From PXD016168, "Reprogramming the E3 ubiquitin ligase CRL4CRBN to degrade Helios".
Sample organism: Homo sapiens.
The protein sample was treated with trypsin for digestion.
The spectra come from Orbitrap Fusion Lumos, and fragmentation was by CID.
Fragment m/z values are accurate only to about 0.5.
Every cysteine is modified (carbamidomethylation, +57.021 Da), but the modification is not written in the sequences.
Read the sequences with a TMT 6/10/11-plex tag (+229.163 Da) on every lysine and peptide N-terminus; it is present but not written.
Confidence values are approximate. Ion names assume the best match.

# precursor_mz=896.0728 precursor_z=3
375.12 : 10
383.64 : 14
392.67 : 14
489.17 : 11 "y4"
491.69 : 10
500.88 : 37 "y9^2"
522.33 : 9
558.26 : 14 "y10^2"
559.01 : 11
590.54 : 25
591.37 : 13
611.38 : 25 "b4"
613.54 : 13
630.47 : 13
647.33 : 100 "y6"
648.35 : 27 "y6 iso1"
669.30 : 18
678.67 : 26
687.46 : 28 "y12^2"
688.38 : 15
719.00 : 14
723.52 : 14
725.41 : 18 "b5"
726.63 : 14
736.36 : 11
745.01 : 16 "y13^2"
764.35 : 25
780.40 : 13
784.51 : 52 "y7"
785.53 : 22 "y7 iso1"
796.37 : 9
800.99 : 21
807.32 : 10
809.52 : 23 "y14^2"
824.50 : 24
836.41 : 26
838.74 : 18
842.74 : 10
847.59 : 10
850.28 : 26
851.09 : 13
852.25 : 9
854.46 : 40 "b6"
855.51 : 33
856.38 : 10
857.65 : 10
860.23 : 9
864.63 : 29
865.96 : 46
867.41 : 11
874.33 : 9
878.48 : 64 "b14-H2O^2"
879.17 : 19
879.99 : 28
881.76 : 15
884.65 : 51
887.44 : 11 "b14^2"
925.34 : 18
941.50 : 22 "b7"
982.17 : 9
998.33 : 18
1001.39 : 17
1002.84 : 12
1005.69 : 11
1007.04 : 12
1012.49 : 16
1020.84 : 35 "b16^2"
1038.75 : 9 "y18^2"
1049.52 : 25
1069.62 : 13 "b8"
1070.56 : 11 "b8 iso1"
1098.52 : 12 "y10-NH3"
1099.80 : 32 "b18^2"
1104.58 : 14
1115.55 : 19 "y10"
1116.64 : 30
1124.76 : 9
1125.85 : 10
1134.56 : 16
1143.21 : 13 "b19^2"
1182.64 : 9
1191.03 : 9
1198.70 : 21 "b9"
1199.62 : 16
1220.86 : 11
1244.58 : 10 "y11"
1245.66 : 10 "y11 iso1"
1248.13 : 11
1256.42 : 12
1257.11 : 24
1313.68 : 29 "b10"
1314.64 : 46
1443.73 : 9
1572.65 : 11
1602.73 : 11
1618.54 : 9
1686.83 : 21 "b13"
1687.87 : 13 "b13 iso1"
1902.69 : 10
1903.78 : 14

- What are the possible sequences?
  NGPLNESQEDEEDSEHGTSLNR
Posterior probability: 0.99
Other candidates: none found